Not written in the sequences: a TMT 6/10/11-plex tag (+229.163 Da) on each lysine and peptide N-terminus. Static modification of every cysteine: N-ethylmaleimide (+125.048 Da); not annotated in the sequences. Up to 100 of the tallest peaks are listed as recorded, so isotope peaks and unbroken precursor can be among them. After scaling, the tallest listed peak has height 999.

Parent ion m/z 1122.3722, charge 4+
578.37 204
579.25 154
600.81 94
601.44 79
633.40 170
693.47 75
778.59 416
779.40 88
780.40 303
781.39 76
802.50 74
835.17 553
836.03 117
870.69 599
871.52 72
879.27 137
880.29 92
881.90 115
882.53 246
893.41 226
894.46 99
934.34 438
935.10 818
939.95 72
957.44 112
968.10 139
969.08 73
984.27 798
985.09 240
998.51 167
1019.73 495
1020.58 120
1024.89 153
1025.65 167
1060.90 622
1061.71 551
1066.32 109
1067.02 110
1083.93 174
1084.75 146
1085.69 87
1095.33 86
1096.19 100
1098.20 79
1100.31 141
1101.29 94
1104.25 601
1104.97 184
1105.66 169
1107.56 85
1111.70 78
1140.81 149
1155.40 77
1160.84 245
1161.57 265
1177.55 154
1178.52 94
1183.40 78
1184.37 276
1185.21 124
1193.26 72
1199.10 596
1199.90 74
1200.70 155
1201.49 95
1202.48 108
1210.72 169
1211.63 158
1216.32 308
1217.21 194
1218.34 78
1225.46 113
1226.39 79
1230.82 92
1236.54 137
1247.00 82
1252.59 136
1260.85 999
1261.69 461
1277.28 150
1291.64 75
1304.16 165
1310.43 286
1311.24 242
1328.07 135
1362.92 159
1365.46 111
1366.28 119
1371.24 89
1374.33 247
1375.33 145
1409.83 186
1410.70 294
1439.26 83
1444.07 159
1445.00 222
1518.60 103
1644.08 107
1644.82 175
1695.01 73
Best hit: QSKPVTTPEEIAQVAT[+27.9949]ISANGDKDIGNIISDAMK - 80%; QSKPVTTPEEIAQVATIS[+27.9949]ANGDKDIGNIISDAMK - 5%
Taxon: Mus musculus
Observed mass: 4485.460 Da
Fragment ions under the best match: y3 +AMK 578.37, y4 +D 693.47, y5 +S 780.40, y6 +I 893.41, y9 +GNI 1177.55, y14++ 968.10, y17++ +SAN 1104.25, y18++ +I 1160.84, y19++ +T[+27.9949] 1225.46, y20++ +A 1260.85, y21++ +V 1310.43, y22++ +Q 1374.33, y27++ 1644.08, b3 +QSK 802.50, b5 +PV 998.51, b7 +TT 1200.70, b10++ +PEE 778.59, b11++ +I 835.17, b12++ +A 870.69, b14++ +QV 984.27, b15++ +A 1019.73, b17++ +T[+27.9949]I 1140.81, b18++ +S 1184.37, b22++ 1362.92, b28+++ 1199.10, y19-H2O++ 1216.32, b13++ or y23-H2O+++ 934.34, y23++ or b9-NH3 1409.83, y5 isotope 781.39, y6 isotope 894.46, y9 isotope 1178.52

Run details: Sample species: Mus musculus. The peptides result from digestion with trypsin. Data were collected with CID fragmentation on LTQ Orbitrap Velos. Fragment tolerance: 0.5 m/z.